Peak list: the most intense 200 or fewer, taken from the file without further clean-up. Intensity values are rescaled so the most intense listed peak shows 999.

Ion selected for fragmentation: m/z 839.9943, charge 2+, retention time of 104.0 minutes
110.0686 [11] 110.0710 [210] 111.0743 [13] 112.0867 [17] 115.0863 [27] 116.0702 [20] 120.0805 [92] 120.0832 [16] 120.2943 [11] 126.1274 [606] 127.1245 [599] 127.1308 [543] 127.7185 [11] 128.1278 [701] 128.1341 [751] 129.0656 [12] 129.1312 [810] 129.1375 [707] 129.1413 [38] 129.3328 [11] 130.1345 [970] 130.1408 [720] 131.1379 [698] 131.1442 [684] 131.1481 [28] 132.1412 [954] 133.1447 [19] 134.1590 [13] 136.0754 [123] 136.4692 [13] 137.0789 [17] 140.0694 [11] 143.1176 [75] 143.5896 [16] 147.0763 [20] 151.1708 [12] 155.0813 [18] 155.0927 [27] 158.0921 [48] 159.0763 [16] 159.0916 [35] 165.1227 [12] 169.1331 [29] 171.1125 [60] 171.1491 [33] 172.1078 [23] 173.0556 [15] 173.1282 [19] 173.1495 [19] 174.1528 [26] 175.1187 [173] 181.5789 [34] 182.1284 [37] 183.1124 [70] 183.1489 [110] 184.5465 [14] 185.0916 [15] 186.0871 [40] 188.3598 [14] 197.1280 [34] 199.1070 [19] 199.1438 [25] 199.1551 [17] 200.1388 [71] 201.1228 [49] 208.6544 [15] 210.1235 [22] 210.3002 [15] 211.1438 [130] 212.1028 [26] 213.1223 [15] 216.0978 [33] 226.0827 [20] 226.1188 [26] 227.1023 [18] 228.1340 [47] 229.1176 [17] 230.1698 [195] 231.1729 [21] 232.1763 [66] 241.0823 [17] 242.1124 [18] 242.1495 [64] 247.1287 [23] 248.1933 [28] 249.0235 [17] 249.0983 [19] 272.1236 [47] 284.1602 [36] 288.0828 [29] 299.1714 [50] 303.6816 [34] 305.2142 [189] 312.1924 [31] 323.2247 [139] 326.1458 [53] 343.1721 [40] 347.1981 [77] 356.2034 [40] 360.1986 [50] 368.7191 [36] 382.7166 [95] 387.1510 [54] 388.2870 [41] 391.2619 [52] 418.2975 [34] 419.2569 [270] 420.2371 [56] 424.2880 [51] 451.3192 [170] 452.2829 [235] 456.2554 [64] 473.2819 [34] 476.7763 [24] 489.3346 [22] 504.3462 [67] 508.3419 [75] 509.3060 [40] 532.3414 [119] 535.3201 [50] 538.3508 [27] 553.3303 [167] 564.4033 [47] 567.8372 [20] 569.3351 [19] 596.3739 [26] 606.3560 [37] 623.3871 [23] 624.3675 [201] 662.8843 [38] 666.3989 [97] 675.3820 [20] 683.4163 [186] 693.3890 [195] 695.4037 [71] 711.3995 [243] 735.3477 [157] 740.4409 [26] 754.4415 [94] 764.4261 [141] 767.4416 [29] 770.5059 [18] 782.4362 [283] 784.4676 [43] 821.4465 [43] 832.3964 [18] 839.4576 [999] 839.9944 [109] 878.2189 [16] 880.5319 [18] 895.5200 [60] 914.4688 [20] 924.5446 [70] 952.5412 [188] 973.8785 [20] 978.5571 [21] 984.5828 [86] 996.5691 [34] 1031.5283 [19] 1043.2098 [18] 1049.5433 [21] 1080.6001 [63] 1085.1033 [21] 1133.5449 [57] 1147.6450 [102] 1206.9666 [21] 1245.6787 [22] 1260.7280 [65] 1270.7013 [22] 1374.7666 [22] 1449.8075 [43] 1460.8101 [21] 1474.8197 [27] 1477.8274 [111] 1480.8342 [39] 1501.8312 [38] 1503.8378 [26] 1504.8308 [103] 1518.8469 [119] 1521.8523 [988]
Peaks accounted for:
y1 +R	175.1187
y3 +GQ	360.1986
y4 +L	473.2819
y6 +PL	683.4163
y7 +T	784.4676
y9 +SL	984.5828
y10 +Y	1147.6450
y11 +I	1260.7280
b1 +[+304.2071]-N	419.2569
b2 +I	532.3414
b3 +Y	695.4037
b4 +S	782.4362
b5 +L	895.5200
b6 +T	996.5691
y1-NH3	158.0921
y3-NH3	343.1721
y4-NH3	456.2554
y5-NH3	569.3351
y6-NH3	666.3989
y7-NH3	767.4416
y8-NH3	880.5319
b4-H2O	764.4261
b6-H2O	978.5571
a1	391.2619
a2	504.3462
a4	754.4415
prec(2+)	839.9944
int(LGQ)	299.1714
int(LTP)	312.1924
int(PLLGQ)	509.3060
imm. R-NH3	112.0867
imm. Y	136.0754
cleaved tag	305.2142
tag reporter	126.1274
tag reporter	127.1245
tag reporter	127.1308
tag reporter	128.1278
tag reporter	128.1341
tag reporter	129.1312
tag reporter	129.1375
tag reporter	129.1413
tag reporter	130.1345
tag reporter	130.1408
tag reporter	131.1379
tag reporter	131.1442
tag reporter	131.1481
tag reporter	132.1412
tag reporter	133.1447
tag reporter	134.1590
imm. Y+i	137.0789
Hits:
#1 [+304.2071]-NIYSLTPLLGQR - firm
PTMs: a TMTpro tag on the N-terminus | Molecular formula: C70[13C]7H128N18[15N]2O21 | Theoretical neutral mass: 1677.9738 Da | Share of listed intensity explained: 59% | From protein: Epoxide hydrolase 1 (Ephx1, Q9D379) | Position in protein: 256-267 | Taxon: Mus musculus | Residues the ladder does not order: P7-L8, G10-Q11

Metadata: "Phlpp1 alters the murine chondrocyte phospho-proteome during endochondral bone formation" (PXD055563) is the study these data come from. Organism: Mus musculus. The sample: material: chondrocytes; extract: total protein (unenriched); fraction: 08. The digesting enzyme was trypsin. Tandem mass spectra were obtained on Orbitrap Fusion Lumos.